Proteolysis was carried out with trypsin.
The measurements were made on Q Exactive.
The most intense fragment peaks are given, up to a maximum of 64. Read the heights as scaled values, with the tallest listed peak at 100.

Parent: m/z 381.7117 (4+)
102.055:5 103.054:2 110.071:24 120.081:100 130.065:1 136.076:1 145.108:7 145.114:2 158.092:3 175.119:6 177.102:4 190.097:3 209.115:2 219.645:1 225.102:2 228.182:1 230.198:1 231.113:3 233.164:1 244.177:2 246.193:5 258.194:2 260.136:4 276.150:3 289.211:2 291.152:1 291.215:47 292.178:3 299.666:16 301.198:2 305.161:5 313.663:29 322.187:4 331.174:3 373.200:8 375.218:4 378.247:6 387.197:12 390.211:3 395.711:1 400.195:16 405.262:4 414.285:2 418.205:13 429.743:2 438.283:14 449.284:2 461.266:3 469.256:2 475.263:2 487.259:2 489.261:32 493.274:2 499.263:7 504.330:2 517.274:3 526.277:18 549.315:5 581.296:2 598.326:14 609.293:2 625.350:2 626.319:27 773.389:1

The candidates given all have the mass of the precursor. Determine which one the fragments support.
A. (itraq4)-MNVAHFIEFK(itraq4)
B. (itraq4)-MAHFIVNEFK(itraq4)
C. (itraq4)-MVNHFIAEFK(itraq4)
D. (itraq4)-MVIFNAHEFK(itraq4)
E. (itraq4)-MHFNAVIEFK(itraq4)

Pick C, (itraq4)-MVNHFIAEFK(itraq4). Match counts for b and y ions: 6 for A, 4 for B, 10 for C, 5 for D and 4 for E.

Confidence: 99%
Explained peaks: 102.055 [immonium E], 110.071 [immonium H], 120.081 [immonium F], 145.108 [tag ion], 219.645 [y2++], 276.150 [b1], 291.215 [y1], 313.663 [b4++], 375.218 [b2], 387.197 [b5++], 438.283 [y2], 461.266 [a3], 469.256 [internal HFIA], 489.261 [b3], 549.315 [y3-H2O], 598.326 [a4], 609.293 [b4-NH3], 626.319 [b4], 773.389 [b5]